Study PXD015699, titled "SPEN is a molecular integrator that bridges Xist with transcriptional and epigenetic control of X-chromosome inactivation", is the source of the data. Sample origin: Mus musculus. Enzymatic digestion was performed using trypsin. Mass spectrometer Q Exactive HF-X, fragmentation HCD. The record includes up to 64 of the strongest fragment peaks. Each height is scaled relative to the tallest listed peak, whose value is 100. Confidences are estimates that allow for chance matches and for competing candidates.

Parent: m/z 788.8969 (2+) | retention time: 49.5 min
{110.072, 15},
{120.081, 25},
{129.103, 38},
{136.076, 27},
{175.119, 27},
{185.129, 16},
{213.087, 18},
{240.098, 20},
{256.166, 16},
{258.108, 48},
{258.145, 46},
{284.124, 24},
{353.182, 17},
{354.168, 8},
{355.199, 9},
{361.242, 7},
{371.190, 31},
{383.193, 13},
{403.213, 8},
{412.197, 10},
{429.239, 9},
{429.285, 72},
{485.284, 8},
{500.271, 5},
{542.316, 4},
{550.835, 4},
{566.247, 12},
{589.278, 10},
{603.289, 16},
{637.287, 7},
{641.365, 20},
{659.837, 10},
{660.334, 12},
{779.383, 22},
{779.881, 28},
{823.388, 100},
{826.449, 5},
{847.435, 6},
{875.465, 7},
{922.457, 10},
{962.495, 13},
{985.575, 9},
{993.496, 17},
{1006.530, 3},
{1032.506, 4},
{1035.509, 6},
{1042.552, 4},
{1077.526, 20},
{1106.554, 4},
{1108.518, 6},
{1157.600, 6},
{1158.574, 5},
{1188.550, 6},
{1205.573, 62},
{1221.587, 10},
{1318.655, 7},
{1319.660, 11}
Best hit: SGLLEDSSFPDPGKK
Conf.: strong
Theoretical neutral mass: 1575.7781 Da
Intensity explained: 31%
Cleavages seen: 6 of 14
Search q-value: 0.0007
From protein: Zinc finger protein GLI2 (Gli2, Q0VGT2)
Residues the ladder does not order: S1-L3, L4-E5, S8-F9, P10-D11, P12-K15
Annotation:
ion	m/z
F immonium	120.08
y1-H2O+	129.10
b3+	258.15
y4+	429.29
b5+	500.27
y6+	641.37
y12++	660.33
prec-H2O++	779.88
y8+	875.47
y9+	962.50
y10+	1077.53
y11-H2O+	1188.55
y12+	1319.66